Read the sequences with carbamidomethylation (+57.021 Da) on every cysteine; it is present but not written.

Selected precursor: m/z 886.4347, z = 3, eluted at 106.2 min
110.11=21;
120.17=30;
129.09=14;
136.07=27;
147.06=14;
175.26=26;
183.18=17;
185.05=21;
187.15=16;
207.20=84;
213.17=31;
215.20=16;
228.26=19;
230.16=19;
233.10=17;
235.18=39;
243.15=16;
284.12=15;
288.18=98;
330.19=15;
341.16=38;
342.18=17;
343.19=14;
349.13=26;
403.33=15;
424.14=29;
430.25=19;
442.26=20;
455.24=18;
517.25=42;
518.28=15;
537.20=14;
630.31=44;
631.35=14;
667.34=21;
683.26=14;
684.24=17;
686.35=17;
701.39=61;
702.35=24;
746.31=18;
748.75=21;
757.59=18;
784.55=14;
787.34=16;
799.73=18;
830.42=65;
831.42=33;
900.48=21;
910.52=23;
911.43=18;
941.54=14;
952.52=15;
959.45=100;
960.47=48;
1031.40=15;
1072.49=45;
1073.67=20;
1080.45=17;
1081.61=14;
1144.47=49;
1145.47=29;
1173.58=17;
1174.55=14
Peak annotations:
* 110.11 = imm H
* 120.17 = imm F
* 207.20 = a(2)
* 235.18 = b(2)
* 288.18 = y(2)
* 349.13 = b(3)
* 403.33 = y(3)
* 517.25 = y(4)
* 518.28 = y(4)+i
* 630.31 = y(5)
* 631.35 = y(5)+i
* 701.39 = y(6)
* 702.35 = y(6)+i
* 757.59 = y(13)^2
* 784.55 = b(14)-18^2
* 830.42 = y(7)
* 831.42 = y(7)+i
* 959.45 = y(8)
* 960.47 = y(8)+i
* 1031.40 = b(9)
* 1072.49 = y(9)
* 1073.67 = y(9)+i
* 1144.47 = b(10)
* 1145.47 = b(10)+i
* 1173.58 = y(10)
* 1174.55 = y(10)+i
Assignment: SFNLDLM[+15.9949]HGLPDQTLEEALNDLR
How sure: 0.99
PTMs: oxidation on M7
Calculated monoisotopic mass: 2656.2803 Da
Mass error: +0.7 ppm
Backbone bonds with an ion: 13 of 22
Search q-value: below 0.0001
Neutral mass: 2656.282 Da

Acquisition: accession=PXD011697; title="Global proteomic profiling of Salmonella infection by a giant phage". Taxon: Salmonella phage SPN3US. Sample details: material: cells; medium: M9CA medium with glucose. The proteins were cleaved with trypsin. Instrument for these spectra: Orbitrap Fusion Lumos. Expect fragment mass errors of up to 0.5 m/z.